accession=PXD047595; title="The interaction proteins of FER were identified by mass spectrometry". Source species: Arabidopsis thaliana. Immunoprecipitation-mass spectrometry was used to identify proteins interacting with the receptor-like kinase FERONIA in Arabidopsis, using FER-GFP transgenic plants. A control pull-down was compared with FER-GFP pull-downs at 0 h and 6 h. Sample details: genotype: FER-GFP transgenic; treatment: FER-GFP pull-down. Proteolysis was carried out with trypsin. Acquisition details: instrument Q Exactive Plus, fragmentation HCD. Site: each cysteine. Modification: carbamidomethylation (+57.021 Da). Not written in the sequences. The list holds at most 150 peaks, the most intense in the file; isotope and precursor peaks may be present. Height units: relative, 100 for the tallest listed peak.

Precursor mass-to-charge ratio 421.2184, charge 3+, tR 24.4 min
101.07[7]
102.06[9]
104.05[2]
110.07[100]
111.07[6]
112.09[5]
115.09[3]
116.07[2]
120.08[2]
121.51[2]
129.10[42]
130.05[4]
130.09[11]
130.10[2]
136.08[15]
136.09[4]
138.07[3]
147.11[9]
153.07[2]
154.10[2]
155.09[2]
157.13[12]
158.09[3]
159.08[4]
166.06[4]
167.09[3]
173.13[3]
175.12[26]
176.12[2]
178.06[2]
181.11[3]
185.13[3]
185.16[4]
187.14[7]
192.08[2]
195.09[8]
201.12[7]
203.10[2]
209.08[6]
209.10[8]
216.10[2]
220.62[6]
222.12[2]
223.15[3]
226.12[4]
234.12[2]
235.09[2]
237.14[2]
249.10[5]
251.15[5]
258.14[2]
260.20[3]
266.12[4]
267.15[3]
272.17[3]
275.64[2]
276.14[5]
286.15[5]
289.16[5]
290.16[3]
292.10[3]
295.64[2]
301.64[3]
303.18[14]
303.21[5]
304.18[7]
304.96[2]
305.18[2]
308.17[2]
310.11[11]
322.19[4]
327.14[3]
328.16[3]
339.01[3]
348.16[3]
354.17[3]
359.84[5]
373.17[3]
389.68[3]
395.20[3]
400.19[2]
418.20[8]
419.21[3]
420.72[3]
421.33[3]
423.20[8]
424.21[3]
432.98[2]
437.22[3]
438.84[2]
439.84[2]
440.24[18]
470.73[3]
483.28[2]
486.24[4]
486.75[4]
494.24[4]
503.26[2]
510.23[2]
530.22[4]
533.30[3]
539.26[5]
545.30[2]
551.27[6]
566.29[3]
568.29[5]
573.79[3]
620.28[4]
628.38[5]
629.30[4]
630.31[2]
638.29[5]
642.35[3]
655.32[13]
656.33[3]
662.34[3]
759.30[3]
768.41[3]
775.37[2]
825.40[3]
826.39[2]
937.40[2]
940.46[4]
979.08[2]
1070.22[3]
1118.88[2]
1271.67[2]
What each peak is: 101.07 is immonium Q; 110.07 is immonium H; 111.07 is immonium H isotope; 112.09 is immonium R-NH3; 157.13 is a2; 158.09 is y1-NH3; 167.09 is internal HG-CO; 173.13 is internal IS-CO; 175.12 is y1; 176.12 is y1 isotope; 185.13 is b2; 195.09 is internal HG; 201.12 is internal IS; 216.10 is internal SQ; 220.62 is y3++; 223.15 is internal LH-CO; 251.15 is internal LH; 266.12 is internal QH; 276.14 is y4-NH3++; 286.15 is y2-NH3; 303.18 is y2; 308.17 is internal LHG; 310.11 is internal HGD; 322.19 is b3; 328.16 is y5++; 359.84 is y9+++; 373.17 is internal GDIS; 423.20 is internal LHGD; 424.21 is internal LHGD isotope; 440.24 is y3; 470.73 is y8++; 494.24 is b5; 539.26 is y9++; 551.27 is y4-NH3; 568.29 is y4; 638.29 is y5-NH3; 655.32 is y5; 656.33 is y5 isotope; 768.41 is y6; 940.46 is y8
Putative peptide: ALHGDISQHQR
Certainty: very strong, 99%
Other possibilities: n/a
PTMs: none
Elemental formula: C52H84N20O17
Precursor error: +0.8 ppm
Explained intensity: 50%
Precursor neutral mass: 1260.633 Da
Peptide ends: one end was not made by the enzyme
Order taken from the database: A1-L2, G4-D5